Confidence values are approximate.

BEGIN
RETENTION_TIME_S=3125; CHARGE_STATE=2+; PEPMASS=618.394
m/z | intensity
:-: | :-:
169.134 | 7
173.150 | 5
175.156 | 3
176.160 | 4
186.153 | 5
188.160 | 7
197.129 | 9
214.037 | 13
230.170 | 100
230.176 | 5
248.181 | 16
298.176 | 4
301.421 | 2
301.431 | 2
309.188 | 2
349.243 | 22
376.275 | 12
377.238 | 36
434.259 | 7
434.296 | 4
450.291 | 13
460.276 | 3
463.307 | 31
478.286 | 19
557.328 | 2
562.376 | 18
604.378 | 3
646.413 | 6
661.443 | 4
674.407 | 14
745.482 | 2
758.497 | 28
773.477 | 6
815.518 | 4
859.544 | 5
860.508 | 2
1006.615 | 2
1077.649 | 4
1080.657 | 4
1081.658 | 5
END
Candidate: [TMT6plex]-FTPVVSK[TMT6plex] - 0.99
Molecular formula: C53[13C]8H100N10[15N]2O14
Bonds covered: 6 of 6
Protein: Zyxin (Zyx, Q62523)
Residues: 264-270
Species: Mus musculus
Precursor neutral mass: 1234.773 Da
Residues the ladder does not order: none
Annotation:
169.134: int(PV-CO)
197.129: int(PV)
230.170: whole tag
298.176: int(TPV)
349.243: a1
376.275: y1
377.238: b1
450.291: a2
460.276: b2-H2O
463.307: y2
478.286: b2
557.328: b3-H2O
562.376: y3
646.413: a4
661.443: y4
674.407: b4
745.482: a5
758.497: y5
773.477: b5
859.544: y6
860.508: b6

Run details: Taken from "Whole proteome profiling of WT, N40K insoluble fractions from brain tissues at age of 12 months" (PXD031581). Sample origin: Mus musculus. Sample details: run type: fraction series; material: hippocampus; time: 12 months of age; extract: RIPA-insoluble fraction (8 M urea, 2% SDS); tmt mix: wild type and N40K transgenic; fraction: 30. The digestion used trypsin. Fragmentation: HCD; instrument: Q Exactive HF.